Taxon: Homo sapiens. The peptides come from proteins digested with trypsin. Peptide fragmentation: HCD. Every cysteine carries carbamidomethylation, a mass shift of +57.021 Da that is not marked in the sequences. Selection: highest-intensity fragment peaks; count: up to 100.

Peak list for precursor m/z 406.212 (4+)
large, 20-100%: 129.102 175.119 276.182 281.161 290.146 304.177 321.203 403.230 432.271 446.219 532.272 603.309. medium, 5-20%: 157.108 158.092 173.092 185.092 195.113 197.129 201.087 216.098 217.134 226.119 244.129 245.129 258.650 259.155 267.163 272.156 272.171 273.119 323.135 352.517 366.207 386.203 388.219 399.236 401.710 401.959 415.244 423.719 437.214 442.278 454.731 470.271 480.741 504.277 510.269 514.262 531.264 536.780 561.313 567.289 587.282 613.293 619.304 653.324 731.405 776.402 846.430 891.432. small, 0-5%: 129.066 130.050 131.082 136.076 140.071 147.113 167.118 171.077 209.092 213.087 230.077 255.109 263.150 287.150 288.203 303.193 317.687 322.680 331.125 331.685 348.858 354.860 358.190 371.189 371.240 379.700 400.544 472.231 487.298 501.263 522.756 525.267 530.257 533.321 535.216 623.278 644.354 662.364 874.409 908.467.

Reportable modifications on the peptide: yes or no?
None to report.

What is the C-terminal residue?
Arginine, written R.

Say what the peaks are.
y1-18 at 157.108 | y1-17 at 158.092 | int(AE-28) at 173.092 | y1 at 175.119 | int(AE) at 201.087 | int(TN) at 216.098 | int(ND) at 230.077 | int(DK) at 244.129 | b4-18^2+ at 272.156 | y2-17 at 273.119 | a2 at 276.182 | b4^2+ at 281.161 | b2-17 at 287.150 | y2 at 290.146 | b2 at 304.177 | b5-18^2+ at 322.680 | int(TND) at 331.125 | b5^2+ at 331.685 | y6^2+ at 366.207 | b6-18^2+ at 379.700 | y3-17 at 386.203 | parent-18^4+ at 401.710 | parent-17^4+ at 401.959 | y3 at 403.230 | b3-17 at 415.244 | y7^2+ at 423.719 | b3 at 432.271 | b7-18^2+ at 437.214 | b7^2+ at 446.219 | y8-17^2+ at 472.231 | y8^2+ at 480.741 | b8-18^2+ at 501.263 | b8^2+ at 510.269 | y4-18 at 514.262 | y9-17^2+ at 522.756 | y9^2+ at 531.264 | y4 at 532.272 | a4 at 533.321 | b9-18^2+ at 536.780 | b4 at 561.313 | y5 at 603.309 | b5-18 at 644.354 | b5 at 662.364 | y6 at 731.405 | b6 at 776.402 | y7 at 846.430 | b7-17 at 874.409 | b7 at 891.432

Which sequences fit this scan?
RFKETNDKAELDR
Estimated probability: 99%
Competing matches: none

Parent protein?
Protein Red (IK, Q13123), residues 518 to 530.